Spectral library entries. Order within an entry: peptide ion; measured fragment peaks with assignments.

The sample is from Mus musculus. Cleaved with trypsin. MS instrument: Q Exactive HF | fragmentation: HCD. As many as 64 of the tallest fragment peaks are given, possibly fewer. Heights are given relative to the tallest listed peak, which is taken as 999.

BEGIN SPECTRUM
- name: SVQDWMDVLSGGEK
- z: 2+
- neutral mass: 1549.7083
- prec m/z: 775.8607
|MZ|Intensity|ion|
|:---|:---|:---|
|120.081|563||
|129.103|267|y1-H2O|
|130.065|58||
|130.087|126|y1-NH3|
|136.076|264||
|143.118|49||
|147.113|154|y1|
|155.082|50||
|159.092|289|imm W|
|159.113|999|a2|
|169.134|92||
|173.129|77|LS-CO internal|
|175.119|188||
|181.061|67||
|183.149|107||
|187.108|299|b2|
|187.144|55||
|197.129|108||
|198.087|52||
|199.072|56||
|199.181|48||
|201.124|95|LS internal|
|202.083|51|SGG internal|
|211.144|97||
|213.087|68||
|215.139|85||
|216.098|46|QD-CO internal|
|217.134|98||
|226.083|118||
|227.066|138||
|228.135|61|VQ internal|
|231.114|57||
|235.106|54||
|244.093|453|QD internal|
|245.129|54||
|249.123|77||
|260.198|56||
|277.117|62||
|302.111|64|DW internal|
|315.167|101|b3|
|318.148|62||
|328.223|82||
|331.126|46|SGGE internal|
|333.178|87|y3|
|346.142|62|MDV internal|
|390.199|253|y4|
|395.133|56||
|413.145|143||
|430.190|123|b4|
|433.153|71|DWM internal|
|477.231|455|y5|
|513.351|56||
|590.315|330|y6|
|659.219|63||
|673.805|139|y12-H2O^2|
|689.383|218|y7|
|739.485|47||
|804.409|395|y8|
|935.450|367|y9|
|1083.589|59||
|1121.531|193|y10|
|1236.555|159|y11|
|1347.583|61|y12-NH3|
|1364.628|47|y12|
END SPECTRUM
Assignment confidence: 99%